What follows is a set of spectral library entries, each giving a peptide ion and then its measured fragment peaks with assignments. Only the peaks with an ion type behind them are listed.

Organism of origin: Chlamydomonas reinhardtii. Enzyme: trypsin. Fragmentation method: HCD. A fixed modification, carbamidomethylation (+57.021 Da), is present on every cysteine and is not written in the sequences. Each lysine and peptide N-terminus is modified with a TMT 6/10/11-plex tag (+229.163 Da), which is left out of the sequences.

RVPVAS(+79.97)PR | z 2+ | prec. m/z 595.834
BEGIN PEAKS
[112.087,11] immonium R-NH3
[158.091,8] y1-NH3
[175.118,35] y1
[230.169,23] tag ion
[255.144,6] y2-NH3
[272.170,31] y2
[386.270,9] b1
[411.262,2] b6-H3PO4^2
[485.337,2] b2
[546.844,100] parent-H3PO4^2
[608.348,10] y6-H3PO4
[664.432,5] b4-NH3
[707.416,7] y7-H3PO4
[752.497,3] b5
[821.516,17] b6-H3PO4
END PEAKS
Chance of being right: 99%

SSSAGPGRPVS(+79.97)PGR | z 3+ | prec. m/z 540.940
BEGIN PEAKS
[112.087,11] immonium R-NH3
[158.092,11] y1-NH3
[175.118,37] y1
[230.169,13] tag ion
[297.670,5] y6-H3PO4^2
[312.165,6] y3-NH3
[317.201,4] b1
[329.192,35] y3
[398.213,4] y4-H3PO4
[465.252,20] b8^2
[473.255,5] b3-H2O
[491.264,13] b3
[508.279,100] parent-H3PO4^3
[534.307,5] a4
[562.301,14] b4
[563.311,7] b10^2
[594.333,34] y6-H3PO4
[597.822,31] b11-H3PO4^2
[603.820,4] y13-H3PO4^2
[619.322,27] b5
[674.856,8] b13-H3PO4^2
[773.397,5] b7
[912.472,4] b8-NH3
END PEAKS
Chance of being right: 99%

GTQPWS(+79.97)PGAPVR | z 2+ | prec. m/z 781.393
BEGIN PEAKS
[112.086,6] immonium R-NH3
[155.081,6] int(PG)
[158.091,5] y1-NH3
[175.118,48] y1
[197.128,5] int(PV)
[230.169,51] tag ion
[287.190,5] b1
[354.212,17] y3-NH3
[371.238,7] y3
[388.238,7] b2
[488.303,12] a3
[516.296,46] b3
[596.348,52] y6
[613.345,4] b4
[665.373,4] y7-H3PO4
[732.397,100] parent-H3PO4^2
[868.447,24] b6-H3PO4
[948.503,25] y9-H3PO4
[1076.553,4] y10-H3PO4
[1093.563,5] b9-H3PO4
[1177.603,4] y11-H3PO4
END PEAKS
Chance of being right: 99%

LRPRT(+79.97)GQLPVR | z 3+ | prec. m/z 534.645
BEGIN PEAKS
[112.087,24] immonium R-NH3
[158.092,17] y1-NH3
[175.118,100] y1
[230.169,33] tag ion
[354.212,25] y3-NH3
[371.238,21] y3
[418.275,9] b5-H3PO4^2
[482.330,12] b2-NH3
[484.323,13] y4
[501.984,48] parent-H3PO4^3
[502.314,74] parent-H3PO4^3 iso1
[510.817,8] b7-H3PO4^2
[669.401,31] y6
[752.438,18] y7-H3PO4
END PEAKS
Chance of being right: 99%